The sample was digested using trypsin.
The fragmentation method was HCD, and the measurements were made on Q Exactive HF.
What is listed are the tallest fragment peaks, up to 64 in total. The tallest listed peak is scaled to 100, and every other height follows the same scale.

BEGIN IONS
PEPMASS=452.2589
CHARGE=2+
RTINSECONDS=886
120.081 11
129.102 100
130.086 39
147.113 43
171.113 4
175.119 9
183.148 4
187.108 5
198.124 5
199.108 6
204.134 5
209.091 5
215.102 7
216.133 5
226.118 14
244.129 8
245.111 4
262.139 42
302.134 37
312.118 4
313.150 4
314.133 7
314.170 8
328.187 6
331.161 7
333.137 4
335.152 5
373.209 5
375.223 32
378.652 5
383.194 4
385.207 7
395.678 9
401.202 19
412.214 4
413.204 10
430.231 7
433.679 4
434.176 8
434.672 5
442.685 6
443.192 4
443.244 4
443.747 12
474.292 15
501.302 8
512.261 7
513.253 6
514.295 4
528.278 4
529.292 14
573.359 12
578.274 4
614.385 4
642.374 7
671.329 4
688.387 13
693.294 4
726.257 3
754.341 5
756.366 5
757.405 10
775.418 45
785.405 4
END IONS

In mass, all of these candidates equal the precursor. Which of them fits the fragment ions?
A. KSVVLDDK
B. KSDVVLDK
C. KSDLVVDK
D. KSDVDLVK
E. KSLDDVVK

Answer: B

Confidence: 0.99
Peak assignments: y1-H2O = 129.10, y1-NH3 = 130.09, y1 = 147.11, DV-CO internal = 187.11, b2-H2O = 198.12, b2-NH3 = 199.11, DV internal = 215.10, b2 = 216.13, y2-H2O = 244.13, y2-NH3 = 245.11, y2 = 262.14, SDV internal = 302.13, b3-H2O = 313.15, b3-NH3 = 314.13, DVV internal = 314.17, VLD internal = 328.19, b3 = 331.16, y3 = 375.22, SDVV internal = 401.20, b4-H2O = 412.21, b4-NH3 = 413.20, b4 = 430.23, prec-NH3²⁺ = 443.75, y4 = 474.29, a5 = 501.30, b5 = 529.29, y5 = 573.36, a6 = 614.39, b6 = 642.37, y6 = 688.39, b7 = 757.41, y7 = 775.42